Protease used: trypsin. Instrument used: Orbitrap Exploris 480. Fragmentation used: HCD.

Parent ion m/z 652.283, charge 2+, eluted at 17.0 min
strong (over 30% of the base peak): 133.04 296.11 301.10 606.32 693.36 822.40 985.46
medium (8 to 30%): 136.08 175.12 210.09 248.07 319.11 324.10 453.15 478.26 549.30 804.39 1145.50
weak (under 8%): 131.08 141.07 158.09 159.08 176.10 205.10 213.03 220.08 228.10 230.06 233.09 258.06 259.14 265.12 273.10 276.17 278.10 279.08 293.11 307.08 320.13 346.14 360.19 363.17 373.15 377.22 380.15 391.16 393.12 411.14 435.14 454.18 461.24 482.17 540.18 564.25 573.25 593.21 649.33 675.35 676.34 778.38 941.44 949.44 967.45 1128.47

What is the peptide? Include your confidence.
ASC[Carbamidomethyl]YESGATTTR
Confidence in the match: 0.99

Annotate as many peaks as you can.
a_2	131.08
immonium C(cam)	133.04
immonium Y	136.08
b_2-H2O	141.07
y_1-NH3	158.09
b_2	159.08
y_1	175.12
int(SC[Carbamidomethyl]-CO)	220.08
int(SC[Carbamidomethyl]-H2O)	230.06
int(SC[Carbamidomethyl])	248.07
y_2-NH3	259.14
int(YE-CO)	265.12
y_2	276.17
int(YE)	293.11
int(C[Carbamidomethyl]Y-CO)	296.11
b_3-H2O	301.10
b_3	319.11
int(C[Carbamidomethyl]Y)	324.10
y_3-NH3	360.19
y_3	377.22
int(YES)	380.15
int(SC[Carbamidomethyl]Y-H2O)	393.12
int(SC[Carbamidomethyl]Y)	411.14
int(C[Carbamidomethyl]YE-H2O)	435.14
int(C[Carbamidomethyl]YE)	453.15
a_4	454.18
y_4-NH3	461.24
y_4	478.26
b_4	482.17
int(SC[Carbamidomethyl]YE)	540.18
y_5	549.30
y_10-H2O++	564.25
y_10++	573.25
b_5-H2O	593.21
y_6	606.32
y_7-H2O	675.35
y_7-NH3	676.34
y_7	693.36
y_8-H2O	804.39
y_8	822.40
y_9-H2O	967.45
y_9	985.46
y_10-NH3	1128.47
y_10	1145.50